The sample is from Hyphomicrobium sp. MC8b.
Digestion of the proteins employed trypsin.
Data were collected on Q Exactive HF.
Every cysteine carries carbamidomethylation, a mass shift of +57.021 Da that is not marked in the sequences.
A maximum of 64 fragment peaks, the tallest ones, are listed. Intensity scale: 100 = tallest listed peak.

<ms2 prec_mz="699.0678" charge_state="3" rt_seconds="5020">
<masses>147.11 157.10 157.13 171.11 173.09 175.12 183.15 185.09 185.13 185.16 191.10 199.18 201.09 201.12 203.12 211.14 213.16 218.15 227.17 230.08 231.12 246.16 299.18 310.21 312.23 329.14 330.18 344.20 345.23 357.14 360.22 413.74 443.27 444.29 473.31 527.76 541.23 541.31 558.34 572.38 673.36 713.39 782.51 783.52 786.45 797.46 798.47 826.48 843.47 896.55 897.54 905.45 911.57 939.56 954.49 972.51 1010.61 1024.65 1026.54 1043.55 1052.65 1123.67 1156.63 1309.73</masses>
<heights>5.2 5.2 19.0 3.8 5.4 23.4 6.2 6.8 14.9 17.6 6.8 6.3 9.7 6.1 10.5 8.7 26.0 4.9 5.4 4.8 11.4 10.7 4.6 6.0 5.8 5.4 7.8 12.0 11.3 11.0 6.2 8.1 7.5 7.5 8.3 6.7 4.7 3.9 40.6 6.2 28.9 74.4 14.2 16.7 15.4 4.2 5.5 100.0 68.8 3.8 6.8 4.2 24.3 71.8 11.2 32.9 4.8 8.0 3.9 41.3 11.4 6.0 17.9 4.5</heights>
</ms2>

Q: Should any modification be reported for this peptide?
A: No modification to report.

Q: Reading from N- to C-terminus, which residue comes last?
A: R, that is, arginine.

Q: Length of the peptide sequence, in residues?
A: The peptide is 20 residues long.

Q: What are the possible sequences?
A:
- GLRASIDLLLAEGIDNVVAR: 99%

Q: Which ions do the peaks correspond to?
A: 157.13 (internal-LA-CO), 171.11 (b2), 173.09 (internal-AE-CO), 175.12 (y1), 185.13 (internal-LA), 199.18 (internal-LL-CO), 201.09 (internal-AE), 201.12 (internal-SI), 227.17 (internal-LL), 230.08 (internal-DN), 246.16 (y2), 329.14 (internal-DNV), 345.23 (y3), 413.74 (b8++), 444.29 (y4), 541.31 (y5-NH3), 558.34 (y5), 673.36 (y6), 713.39 (b7), 786.45 (y7), 826.48 (b8), 843.47 (y8), 911.57 (a9), 939.56 (b9), 954.49 (y9-H2O), 972.51 (y9), 1024.65 (a10), 1043.55 (y10), 1052.65 (b10), 1123.67 (b11), 1156.63 (y11)